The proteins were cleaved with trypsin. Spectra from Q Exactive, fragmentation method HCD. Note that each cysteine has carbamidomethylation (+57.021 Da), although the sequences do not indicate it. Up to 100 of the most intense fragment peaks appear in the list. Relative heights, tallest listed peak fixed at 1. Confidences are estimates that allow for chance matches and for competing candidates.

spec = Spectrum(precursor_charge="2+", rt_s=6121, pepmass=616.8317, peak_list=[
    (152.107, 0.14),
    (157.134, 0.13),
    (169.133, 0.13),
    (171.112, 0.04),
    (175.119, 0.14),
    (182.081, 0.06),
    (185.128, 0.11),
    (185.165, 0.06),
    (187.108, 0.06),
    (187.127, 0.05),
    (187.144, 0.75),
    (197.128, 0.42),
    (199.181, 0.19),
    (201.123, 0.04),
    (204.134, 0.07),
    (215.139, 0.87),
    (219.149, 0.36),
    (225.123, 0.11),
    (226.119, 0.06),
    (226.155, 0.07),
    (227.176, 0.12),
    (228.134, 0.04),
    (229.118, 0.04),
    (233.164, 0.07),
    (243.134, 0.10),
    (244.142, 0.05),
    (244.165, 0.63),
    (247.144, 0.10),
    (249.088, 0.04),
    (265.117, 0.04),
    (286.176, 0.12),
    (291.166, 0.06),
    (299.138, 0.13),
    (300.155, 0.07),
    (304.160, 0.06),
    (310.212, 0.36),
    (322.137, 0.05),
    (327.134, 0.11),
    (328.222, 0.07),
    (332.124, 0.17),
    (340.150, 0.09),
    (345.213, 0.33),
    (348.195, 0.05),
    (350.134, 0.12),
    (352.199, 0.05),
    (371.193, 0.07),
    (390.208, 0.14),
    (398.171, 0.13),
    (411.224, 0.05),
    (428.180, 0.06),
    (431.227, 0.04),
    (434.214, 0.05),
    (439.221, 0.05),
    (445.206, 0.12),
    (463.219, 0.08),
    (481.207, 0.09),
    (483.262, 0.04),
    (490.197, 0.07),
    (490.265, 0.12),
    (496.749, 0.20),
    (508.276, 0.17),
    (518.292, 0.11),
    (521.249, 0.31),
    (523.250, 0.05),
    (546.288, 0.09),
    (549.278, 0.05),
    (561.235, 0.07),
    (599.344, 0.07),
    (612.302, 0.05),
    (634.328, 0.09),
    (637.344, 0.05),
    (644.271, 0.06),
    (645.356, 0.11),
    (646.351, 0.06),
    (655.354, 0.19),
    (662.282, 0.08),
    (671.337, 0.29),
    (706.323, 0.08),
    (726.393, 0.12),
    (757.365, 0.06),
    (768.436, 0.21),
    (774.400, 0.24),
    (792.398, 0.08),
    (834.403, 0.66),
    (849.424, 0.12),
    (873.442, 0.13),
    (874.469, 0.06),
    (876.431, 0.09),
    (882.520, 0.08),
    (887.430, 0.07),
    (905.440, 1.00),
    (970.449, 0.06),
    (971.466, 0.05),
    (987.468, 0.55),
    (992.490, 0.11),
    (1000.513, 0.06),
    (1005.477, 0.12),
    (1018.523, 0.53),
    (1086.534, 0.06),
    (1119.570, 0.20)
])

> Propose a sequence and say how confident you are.
LTIAYYYTPK, 0.99

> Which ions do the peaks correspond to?
157.134 internal IA-28, 185.128 internal IA, 187.144 a2, 197.128 b2-18, 215.139 b2, 226.155 y2-18, 244.165 y2, 265.117 internal YT, 286.176 internal TIA, 299.138 internal YY-28, 310.212 b3-18, 327.134 internal YY, 328.222 b3, 345.213 y3, 398.171 internal AYY, 428.180 internal YYT, 490.197 internal YYY, 490.265 y4-18, 508.276 y4, 561.235 internal AYYY, 671.337 y5, 834.403 y6, 887.430 y7-18, 905.440 y7, 1000.513 y8-18, 1018.523 y8, 1119.570 y9

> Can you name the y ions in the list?
y2, y3, y4, y5, y6, y7, y8 and y9.

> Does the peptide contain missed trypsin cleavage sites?
No, none.

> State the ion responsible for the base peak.
m/z 905.440 is y7: the last 7 residues (AYYYTPK), charge 1+.

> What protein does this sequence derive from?
Carboxyl-terminal protease (prc, O66985), residues 331 to 340.